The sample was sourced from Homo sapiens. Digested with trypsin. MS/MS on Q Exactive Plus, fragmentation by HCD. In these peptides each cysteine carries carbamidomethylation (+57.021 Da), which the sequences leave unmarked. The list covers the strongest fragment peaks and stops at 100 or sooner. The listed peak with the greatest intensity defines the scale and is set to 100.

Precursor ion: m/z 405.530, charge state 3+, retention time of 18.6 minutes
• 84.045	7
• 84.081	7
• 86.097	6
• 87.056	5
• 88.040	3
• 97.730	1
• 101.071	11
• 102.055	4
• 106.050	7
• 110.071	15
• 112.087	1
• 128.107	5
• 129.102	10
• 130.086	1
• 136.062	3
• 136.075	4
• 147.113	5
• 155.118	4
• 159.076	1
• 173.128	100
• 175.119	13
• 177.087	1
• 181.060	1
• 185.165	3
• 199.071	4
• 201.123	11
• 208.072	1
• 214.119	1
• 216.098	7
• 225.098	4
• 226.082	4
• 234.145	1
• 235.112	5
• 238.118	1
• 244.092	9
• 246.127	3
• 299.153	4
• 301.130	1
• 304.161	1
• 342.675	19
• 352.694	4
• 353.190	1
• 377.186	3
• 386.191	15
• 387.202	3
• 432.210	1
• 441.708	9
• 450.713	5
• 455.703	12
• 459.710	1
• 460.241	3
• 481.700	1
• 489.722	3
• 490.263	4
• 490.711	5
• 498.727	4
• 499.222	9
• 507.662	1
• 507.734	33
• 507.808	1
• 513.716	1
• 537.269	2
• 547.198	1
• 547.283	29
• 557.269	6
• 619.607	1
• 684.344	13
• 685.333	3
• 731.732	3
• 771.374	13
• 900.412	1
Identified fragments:
175.119 → y(1)
304.161 → y(2)
490.263 → y(4)
547.283 → y(5)
684.344 → y(6)
342.675 → y(6)^2
771.374 → y(7)
386.191 → y(7)^2
900.412 → y(8)
450.713 → y(8)^2
507.734 → y(9)^2
557.269 → y(10)^2
201.123 → b(2)
377.186 → y(7)-H2O^2
441.708 → y(8)-H2O^2
498.727 → y(9)-H2O^2
499.222 → y(9)-NH3^2
173.128 → a(2)
214.119 → int VN
216.098 → int NE-CO
225.098 → int SH
226.082 → int NE-H2O
244.092 → int NE
84.045 → immonium E-H2O
87.056 → immonium N
102.055 → immonium E
110.071 → immonium H
112.087 → immonium R-NH3
Call: TVNESHGSVER
Confidence: very strong
Chemical formula: C48H79N17O20
Matched intensity: 71%
Backbone bonds with an ion: 9 of 10
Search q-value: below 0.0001
Protein: E3 ubiquitin-protein ligase RNF213 (RNF213, Q63HN8)
Position in protein: 1521-1531
Precursor neutral mass: 1213.568 Da